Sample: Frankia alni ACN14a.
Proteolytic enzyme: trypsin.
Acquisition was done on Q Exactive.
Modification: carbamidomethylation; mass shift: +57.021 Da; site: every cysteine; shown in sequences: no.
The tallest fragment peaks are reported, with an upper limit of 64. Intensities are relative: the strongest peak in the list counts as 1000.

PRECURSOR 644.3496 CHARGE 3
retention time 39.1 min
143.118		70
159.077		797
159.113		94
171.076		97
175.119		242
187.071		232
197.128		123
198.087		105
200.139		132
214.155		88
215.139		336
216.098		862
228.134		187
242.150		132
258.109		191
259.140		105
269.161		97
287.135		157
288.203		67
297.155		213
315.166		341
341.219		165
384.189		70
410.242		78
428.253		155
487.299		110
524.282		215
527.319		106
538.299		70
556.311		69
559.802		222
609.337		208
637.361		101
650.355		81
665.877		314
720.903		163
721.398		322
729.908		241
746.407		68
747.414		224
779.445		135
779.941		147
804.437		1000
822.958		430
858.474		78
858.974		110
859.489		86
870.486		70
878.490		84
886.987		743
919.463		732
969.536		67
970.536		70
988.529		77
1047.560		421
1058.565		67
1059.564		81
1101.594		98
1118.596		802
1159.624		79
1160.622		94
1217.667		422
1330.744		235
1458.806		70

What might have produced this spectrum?
1. SAGASVQLVAKDGPYAQLR (0.99)

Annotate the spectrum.
y1 = 175.119, y2 = 288.203, y4 = 487.299, y6 = 747.414, y7 = 804.437, y8 = 919.463, y9 = 1047.560, y9++ = 524.282, y10 = 1118.596, y10++ = 559.802, y11 = 1217.667, y11++ = 609.337, y12 = 1330.744, y12++ = 665.877, y13 = 1458.806, y13++ = 729.908, y14++ = 779.445, y15++ = 822.958, y16++ = 858.474, y17++ = 886.987, b2 = 159.077, b3 = 216.098, b4 = 287.135, y13-H2O++ = 720.903, y13-NH3++ = 721.398, b3-H2O = 198.087, a4 = 259.140, int AK = 200.139, int QL-CO = 214.155, int VQ = 228.134, int QL = 242.150, int SVQ-H2O = 297.155, int SVQ = 315.166, int VQL = 341.219, y14++ isotope = 779.941, y16++ isotope = 858.974
Another precursor seems to contribute: GKLEIELTVER, charge 2, m/z 643.87; its peaks: b4 = 428.253, y6 = 746.407, y7 = 859.489, y8 = 988.529